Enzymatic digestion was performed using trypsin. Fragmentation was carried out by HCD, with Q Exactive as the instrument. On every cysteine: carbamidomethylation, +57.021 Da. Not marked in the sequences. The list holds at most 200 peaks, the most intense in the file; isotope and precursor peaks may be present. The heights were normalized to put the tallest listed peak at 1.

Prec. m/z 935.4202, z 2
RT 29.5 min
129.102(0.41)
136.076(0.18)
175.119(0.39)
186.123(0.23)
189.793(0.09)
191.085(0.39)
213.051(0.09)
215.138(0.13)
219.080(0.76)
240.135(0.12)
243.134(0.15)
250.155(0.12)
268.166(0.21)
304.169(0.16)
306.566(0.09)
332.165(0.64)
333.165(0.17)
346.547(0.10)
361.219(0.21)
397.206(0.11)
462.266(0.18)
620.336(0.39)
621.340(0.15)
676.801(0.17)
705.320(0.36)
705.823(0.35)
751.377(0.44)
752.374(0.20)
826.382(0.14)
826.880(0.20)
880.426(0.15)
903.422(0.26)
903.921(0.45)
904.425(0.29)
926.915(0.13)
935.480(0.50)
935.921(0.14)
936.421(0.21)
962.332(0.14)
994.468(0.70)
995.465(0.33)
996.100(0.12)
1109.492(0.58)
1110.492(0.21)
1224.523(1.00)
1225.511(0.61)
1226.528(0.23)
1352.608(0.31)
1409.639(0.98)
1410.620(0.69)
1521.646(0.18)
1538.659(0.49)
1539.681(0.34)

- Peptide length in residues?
  It contains 17 residues.

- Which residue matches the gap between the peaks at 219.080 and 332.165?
  The spacing comes out at 113.085. That corresponds to leucine or isoleucine (L/I), residue mass 113.084.

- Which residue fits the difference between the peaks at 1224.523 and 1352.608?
  Delta = 128.085; match: lysine (K) (residue mass 128.095).

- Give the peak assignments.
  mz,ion
1224.523,y11
1409.639,y13
219.080,b2
994.468,y9
332.165,b3
1109.492,y10
1538.659,y14
903.921,parent-64^2+i
751.377,y7
620.336,y6
175.119,y1
191.085,a2
705.320,y13^2
705.823,y13^2+i
995.465,y9+i
1352.608,y12
904.425,parent-64^2+2i
903.422,parent-64^2
186.123,internal GK
1110.492,y10+i
268.166,b3-64
361.219,y3
826.880,y15^2+i
752.374,y7+i
462.266,y4
1521.646,y14-17
676.801,y12^2
333.165,b3+i
304.169,a3
243.134,internal LE
880.426,y8
621.340,y6+i
826.382,y15^2
926.915,parent-17^2
215.138,internal LE-28
397.206,b4-64

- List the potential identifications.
  M[+15.9949]ALEGKDDNEMGTTSVR (prob. 99%)

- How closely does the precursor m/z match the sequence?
  Referenced to the computed m/z of 935.4195, the error is +0.8 ppm.

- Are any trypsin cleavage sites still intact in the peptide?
  1; cleavage was missed after K6.

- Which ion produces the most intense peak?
  The ion y11 gives the peak at m/z 1224.523; it corresponds to the last 11 residues (DDNEMGTTSVR), charge 1+.